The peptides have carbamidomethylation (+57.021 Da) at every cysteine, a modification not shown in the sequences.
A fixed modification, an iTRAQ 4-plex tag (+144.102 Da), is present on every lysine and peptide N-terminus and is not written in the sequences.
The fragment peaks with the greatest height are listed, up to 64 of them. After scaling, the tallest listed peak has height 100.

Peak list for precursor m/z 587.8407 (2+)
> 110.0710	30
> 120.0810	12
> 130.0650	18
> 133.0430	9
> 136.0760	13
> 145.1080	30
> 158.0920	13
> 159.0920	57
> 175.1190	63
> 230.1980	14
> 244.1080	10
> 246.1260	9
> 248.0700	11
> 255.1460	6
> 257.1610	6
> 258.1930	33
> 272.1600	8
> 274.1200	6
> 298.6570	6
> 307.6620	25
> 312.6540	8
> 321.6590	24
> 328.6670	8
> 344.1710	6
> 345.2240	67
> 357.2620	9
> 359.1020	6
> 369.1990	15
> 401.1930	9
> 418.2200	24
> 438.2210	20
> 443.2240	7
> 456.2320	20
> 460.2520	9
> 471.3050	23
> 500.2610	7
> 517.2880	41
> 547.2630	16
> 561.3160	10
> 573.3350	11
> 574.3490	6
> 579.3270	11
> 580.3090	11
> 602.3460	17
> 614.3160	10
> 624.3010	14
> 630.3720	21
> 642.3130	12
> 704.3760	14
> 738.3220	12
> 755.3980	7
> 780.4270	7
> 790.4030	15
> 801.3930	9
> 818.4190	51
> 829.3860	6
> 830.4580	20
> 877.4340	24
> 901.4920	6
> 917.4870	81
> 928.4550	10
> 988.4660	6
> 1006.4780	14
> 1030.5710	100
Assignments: intact tag 145.1080 | y1-NH3 158.0920 | y1 175.1190 | a1 230.1980 | y2-NH3 257.1610 | b1 258.1930 | y3 345.2240 | b2 357.2620 | y4-NH3 443.2240 | y4 460.2520 | b3 471.3050 | y5 573.3350 | a4 574.3490 | prec-NH3^2 579.3270 | b4 602.3460 | y6 704.3760 | y7-NH3 801.3930 | y7 818.4190 | b6 830.4580 | b7 901.4920 | y8 917.4870
Peptide candidates: {"LVNMLDAVR": "near certain, 99%"}
Elemental formula: C48[13C]3H91N14[15N]O14S
Precursor error: +0.6 ppm
Matched intensity: 42%
Bonds covered: 8 of 8
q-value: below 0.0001
Protein: Caveolae-associated protein 2 (Cavin2, Q63918)
Species: Mus musculus
Neutral mass: 1173.667 Da
Stretches of unproven order: none

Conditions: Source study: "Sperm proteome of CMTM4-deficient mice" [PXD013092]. Species of origin: Mus musculus. Sample conditions: material: sperm; itraq mix: Cmtm4 knockout and wild type. Proteins were proteolysed with trypsin. Instrument used: Q Exactive.